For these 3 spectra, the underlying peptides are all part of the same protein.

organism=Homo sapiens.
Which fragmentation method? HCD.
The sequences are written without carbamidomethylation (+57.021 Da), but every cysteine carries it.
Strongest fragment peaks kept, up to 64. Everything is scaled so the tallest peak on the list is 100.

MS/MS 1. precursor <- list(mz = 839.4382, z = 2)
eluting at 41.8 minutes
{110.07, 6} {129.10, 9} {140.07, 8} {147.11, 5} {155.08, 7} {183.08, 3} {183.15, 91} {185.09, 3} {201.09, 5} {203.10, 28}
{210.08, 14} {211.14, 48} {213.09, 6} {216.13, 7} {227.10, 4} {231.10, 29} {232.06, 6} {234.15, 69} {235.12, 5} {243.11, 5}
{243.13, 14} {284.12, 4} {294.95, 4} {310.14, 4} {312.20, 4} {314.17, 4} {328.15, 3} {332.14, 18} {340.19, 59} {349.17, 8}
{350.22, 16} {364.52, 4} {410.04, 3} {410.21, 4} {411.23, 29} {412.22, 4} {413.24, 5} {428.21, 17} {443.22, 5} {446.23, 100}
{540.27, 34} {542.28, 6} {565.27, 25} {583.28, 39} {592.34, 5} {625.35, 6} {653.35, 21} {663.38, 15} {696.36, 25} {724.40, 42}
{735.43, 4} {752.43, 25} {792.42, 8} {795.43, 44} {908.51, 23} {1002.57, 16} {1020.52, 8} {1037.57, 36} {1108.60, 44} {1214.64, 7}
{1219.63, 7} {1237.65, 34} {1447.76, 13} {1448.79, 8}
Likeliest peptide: TEPLEAEIVLHPDSK
Conf.: 99%
Other possibilities: n/a
Identified fragments:
{110.07, 6}[imm. H] {129.10, 9}[y1-H2O] {140.07, 8}[?] {147.11, 5}[y1] {155.08, 7}[?] {183.08, 3}[internal-EA-H2O] {183.15, 91}[internal-PL-CO] {185.09, 3}[?] {201.09, 5}[internal-EA] {203.10, 28}[a2]
{210.08, 14}[?] {211.14, 48}[internal-PL] {213.09, 6}[b2-H2O] {216.13, 7}[y2-H2O] {227.10, 4}[internal-EP] {231.10, 29}[b2] {232.06, 6}[?] {234.15, 69}[y2] {235.12, 5}[internal-HP] {243.11, 5}[?]
{243.13, 14}[internal-LE] {284.12, 4}[?] {294.95, 4}[?] {310.14, 4}[b3-H2O] {312.20, 4}[?] {314.17, 4}[internal-LEA] {328.15, 3}[b3] {332.14, 18}[?] {340.19, 59}[internal-EPL] {349.17, 8}[y3]
{350.22, 16}[internal-VLH] {364.52, 4}[?] {410.04, 3}[?] {410.21, 4}[?] {411.23, 29}[internal-PLEA] {412.22, 4}[?] {413.24, 5}[internal-AEIV] {428.21, 17}[y4-H2O] {443.22, 5}[?] {446.23, 100}[y4]
{540.27, 34}[internal-PLEAE] {542.28, 6}[?] {565.27, 25}[y5-H2O] {583.28, 39}[y5] {592.34, 5}[?] {625.35, 6}[?] {653.35, 21}[internal-PLEAEI] {663.38, 15}[?] {696.36, 25}[y6] {724.40, 42}[y13^2]
{735.43, 4}[?] {752.43, 25}[?] {792.42, 8}[?] {795.43, 44}[y7] {908.51, 23}[y8] {1002.57, 16}[?] {1020.52, 8}[y9-NH3] {1037.57, 36}[y9] {1108.60, 44}[y10] {1214.64, 7}[b11-H2O]
{1219.63, 7}[y11-H2O] {1237.65, 34}[y11] {1447.76, 13}[y13] {1448.79, 8}[?]

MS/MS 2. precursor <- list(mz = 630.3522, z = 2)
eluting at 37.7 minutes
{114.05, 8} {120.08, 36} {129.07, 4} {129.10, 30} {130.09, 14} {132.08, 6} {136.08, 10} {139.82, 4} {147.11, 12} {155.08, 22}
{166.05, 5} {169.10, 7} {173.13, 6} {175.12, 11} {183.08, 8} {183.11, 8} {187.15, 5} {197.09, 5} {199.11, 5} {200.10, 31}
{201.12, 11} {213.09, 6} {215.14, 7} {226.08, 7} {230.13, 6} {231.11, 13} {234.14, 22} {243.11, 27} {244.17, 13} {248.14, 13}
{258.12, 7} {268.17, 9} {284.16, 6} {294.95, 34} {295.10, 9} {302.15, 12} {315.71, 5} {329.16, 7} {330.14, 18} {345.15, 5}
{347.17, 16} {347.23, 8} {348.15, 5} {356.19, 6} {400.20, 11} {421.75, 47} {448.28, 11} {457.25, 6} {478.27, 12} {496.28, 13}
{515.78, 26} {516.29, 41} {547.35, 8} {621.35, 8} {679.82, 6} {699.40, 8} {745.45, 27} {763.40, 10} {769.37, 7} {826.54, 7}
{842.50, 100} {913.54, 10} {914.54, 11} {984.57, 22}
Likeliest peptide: QFAAPPTVTISK
Conf.: 99%
Other possibilities: n/a
Identified fragments:
{114.05, 8}[?] {120.08, 36}[imm. F] {129.07, 4}[?] {129.10, 30}[y1-H2O] {130.09, 14}[y1-NH3] {132.08, 6}[?] {136.08, 10}[?] {139.82, 4}[?] {147.11, 12}[y1] {155.08, 22}[?]
{166.05, 5}[?] {169.10, 7}[internal-AP] {173.13, 6}[internal-TV-CO] {175.12, 11}[?] {183.08, 8}[?] {183.11, 8}[internal-TV-H2O] {187.15, 5}[internal-TI-CO] {197.09, 5}[?] {199.11, 5}[internal-PT] {200.10, 31}[?]
{201.12, 11}[internal-TV] {213.09, 6}[?] {215.14, 7}[internal-TI] {226.08, 7}[?] {230.13, 6}[?] {231.11, 13}[?] {234.14, 22}[y2] {243.11, 27}[?] {244.17, 13}[?] {248.14, 13}[a2]
{258.12, 7}[b2-H2O] {268.17, 9}[?] {284.16, 6}[?] {294.95, 34}[?] {295.10, 9}[?] {302.15, 12}[?] {315.71, 5}[?] {329.16, 7}[b3-H2O] {330.14, 18}[b3-NH3] {345.15, 5}[?]
{347.17, 16}[b3] {347.23, 8}[y3] {348.15, 5}[?] {356.19, 6}[?] {400.20, 11}[b4-H2O] {421.75, 47}[y8^2] {448.28, 11}[y4] {457.25, 6}[?] {478.27, 12}[?] {496.28, 13}[internal-PPTVT]
{515.78, 26}[?] {516.29, 41}[?] {547.35, 8}[y5] {621.35, 8}[prec-H2O^2] {679.82, 6}[?] {699.40, 8}[?] {745.45, 27}[y7] {763.40, 10}[?] {769.37, 7}[?] {826.54, 7}[?]
{842.50, 100}[y8] {913.54, 10}[y9] {914.54, 11}[y9 iso1] {984.57, 22}[y10]

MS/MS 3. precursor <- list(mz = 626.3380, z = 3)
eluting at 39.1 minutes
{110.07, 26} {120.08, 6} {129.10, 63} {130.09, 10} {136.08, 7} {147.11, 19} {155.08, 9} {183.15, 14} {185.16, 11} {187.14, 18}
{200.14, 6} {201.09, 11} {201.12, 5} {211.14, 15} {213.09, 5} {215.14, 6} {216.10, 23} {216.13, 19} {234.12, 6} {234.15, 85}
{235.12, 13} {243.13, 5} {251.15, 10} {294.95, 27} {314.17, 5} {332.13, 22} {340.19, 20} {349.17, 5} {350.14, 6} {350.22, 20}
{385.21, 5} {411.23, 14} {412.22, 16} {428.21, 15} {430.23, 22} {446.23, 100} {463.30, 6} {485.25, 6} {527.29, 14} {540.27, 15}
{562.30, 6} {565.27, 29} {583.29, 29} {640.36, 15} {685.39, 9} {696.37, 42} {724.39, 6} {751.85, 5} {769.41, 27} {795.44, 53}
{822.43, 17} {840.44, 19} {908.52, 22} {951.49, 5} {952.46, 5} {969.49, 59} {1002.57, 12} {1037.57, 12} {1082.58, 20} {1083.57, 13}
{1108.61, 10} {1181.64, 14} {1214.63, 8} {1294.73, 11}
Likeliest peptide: KATEPLEAEIVLHPDSK
Conf.: 99%
Other possibilities: n/a
Identified fragments:
{110.07, 26}[imm. H] {120.08, 6}[?] {129.10, 63}[y1-H2O] {130.09, 10}[y1-NH3] {136.08, 7}[?] {147.11, 19}[y1] {155.08, 9}[?] {183.15, 14}[internal-PL-CO] {185.16, 11}[?] {187.14, 18}[?]
{200.14, 6}[b2] {201.09, 11}[internal-EA] {201.12, 5}[?] {211.14, 15}[internal-PL] {213.09, 5}[internal-PD] {215.14, 6}[internal-LE-CO] {216.10, 23}[?] {216.13, 19}[y2-H2O] {234.12, 6}[?] {234.15, 85}[y2]
{235.12, 13}[internal-HP] {243.13, 5}[internal-LE] {251.15, 10}[internal-LH] {294.95, 27}[?] {314.17, 5}[internal-LEA] {332.13, 22}[?] {340.19, 20}[internal-EPL] {349.17, 5}[y3] {350.14, 6}[internal-HPD] {350.22, 20}[internal-VLH]
{385.21, 5}[b7^2] {411.23, 14}[internal-PLEA] {412.22, 16}[b4-H2O] {428.21, 15}[y4-H2O] {430.23, 22}[b4] {446.23, 100}[y4] {463.30, 6}[internal-IVLH] {485.25, 6}[b9^2] {527.29, 14}[b5] {540.27, 15}[internal-PLEAE]
{562.30, 6}[?] {565.27, 29}[y5-H2O] {583.29, 29}[y5] {640.36, 15}[b6] {685.39, 9}[?] {696.37, 42}[y6] {724.39, 6}[y13^2] {751.85, 5}[?] {769.41, 27}[b7] {795.44, 53}[y7]
{822.43, 17}[b15^2] {840.44, 19}[b8] {908.52, 22}[y8] {951.49, 5}[b9-H2O] {952.46, 5}[b9-NH3] {969.49, 59}[b9] {1002.57, 12}[?] {1037.57, 12}[y9] {1082.58, 20}[b10] {1083.57, 13}[?]
{1108.61, 10}[y10] {1181.64, 14}[b11] {1214.63, 8}[?] {1294.73, 11}[b12]

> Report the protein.
Gamma-aminobutyric acid receptor subunit alpha-6 (GABRA6, Q16445).

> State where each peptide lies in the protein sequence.
QFAAPPTVTISK (340-351), KATEPLEAEIVLHPDSK (351-367), TEPLEAEIVLHPDSK (353-367).

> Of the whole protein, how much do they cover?
The peptides cover 28 of the 453 residues, i.e. 6%.